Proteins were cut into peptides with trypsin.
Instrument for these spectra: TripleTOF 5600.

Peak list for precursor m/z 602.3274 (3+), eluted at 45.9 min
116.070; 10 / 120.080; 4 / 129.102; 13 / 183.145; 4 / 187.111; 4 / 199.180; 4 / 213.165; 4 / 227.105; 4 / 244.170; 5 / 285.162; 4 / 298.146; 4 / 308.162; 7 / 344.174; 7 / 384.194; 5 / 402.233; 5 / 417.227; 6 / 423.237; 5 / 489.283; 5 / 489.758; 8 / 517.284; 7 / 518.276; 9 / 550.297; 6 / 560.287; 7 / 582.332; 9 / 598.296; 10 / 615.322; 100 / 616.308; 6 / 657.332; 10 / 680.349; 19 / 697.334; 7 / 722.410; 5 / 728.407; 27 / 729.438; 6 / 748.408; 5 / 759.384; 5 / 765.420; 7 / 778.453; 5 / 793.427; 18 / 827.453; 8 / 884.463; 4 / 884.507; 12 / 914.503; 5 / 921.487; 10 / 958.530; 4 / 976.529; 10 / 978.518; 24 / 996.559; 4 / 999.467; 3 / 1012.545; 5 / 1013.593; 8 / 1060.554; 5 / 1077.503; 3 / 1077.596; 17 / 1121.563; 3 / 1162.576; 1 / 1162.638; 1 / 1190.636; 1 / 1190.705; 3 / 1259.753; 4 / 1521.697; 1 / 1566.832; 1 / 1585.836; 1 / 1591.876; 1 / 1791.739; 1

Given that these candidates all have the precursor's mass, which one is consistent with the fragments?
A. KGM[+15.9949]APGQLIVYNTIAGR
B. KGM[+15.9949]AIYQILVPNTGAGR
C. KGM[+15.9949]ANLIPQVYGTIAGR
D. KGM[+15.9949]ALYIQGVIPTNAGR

Option: D; peptide: KGM[+15.9949]ALYIQGVIPTNAGR.

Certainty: 0.99
Matched peaks:
m/z 417.227: y4
m/z 518.276: y5
m/z 615.322: y6
m/z 308.162: y6²⁺
m/z 728.407: y7
m/z 884.507: y9
m/z 1012.545: y10
m/z 517.284: b5
m/z 680.349: b6
m/z 793.427: b7
m/z 921.487: b8
m/z 978.518: b9
m/z 489.758: b9²⁺
m/z 1077.596: b10
m/z 1190.636: b11
m/z 598.296: y6-NH3
m/z 1060.554: b10-NH3
m/z 489.283: a5